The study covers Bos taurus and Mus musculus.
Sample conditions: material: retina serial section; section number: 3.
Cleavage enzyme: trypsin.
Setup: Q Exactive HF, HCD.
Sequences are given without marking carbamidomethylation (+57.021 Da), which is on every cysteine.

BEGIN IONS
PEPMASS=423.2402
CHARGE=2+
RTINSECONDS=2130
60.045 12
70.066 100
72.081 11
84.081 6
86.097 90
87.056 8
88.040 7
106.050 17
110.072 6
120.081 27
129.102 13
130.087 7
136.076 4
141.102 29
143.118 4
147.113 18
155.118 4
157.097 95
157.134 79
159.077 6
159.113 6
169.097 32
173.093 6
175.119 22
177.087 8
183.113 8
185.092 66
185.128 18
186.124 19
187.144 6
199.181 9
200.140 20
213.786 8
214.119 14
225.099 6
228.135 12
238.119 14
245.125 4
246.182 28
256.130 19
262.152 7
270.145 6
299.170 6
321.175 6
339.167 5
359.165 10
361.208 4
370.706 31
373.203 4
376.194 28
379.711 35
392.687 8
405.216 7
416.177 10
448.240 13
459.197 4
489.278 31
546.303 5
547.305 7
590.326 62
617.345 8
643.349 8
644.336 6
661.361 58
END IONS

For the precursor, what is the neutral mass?
Neutral mass: 844.466 Da; formula: (m/z − 1.00728) × 2.

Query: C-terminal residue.
Lysine [K].

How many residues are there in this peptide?
8 residues long.

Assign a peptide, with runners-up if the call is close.
1. ALNVSDVK (confidence 99%)

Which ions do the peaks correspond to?
147.113: y1
246.182: y2
361.208: y3
448.240: y4
547.305: y5
185.128: b2
299.170: b3
129.102: y1-H2O
130.087: y1-NH3
157.134: a2
416.177: internal-NVSD
60.045: imm S
72.081: imm V
84.081: imm K-NH3
86.097: imm L/I
87.056: imm N
88.040: imm D

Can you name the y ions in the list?
y1, y2, y3, y4 and y5.

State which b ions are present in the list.
b2 and b3.

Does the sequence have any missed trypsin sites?
None present.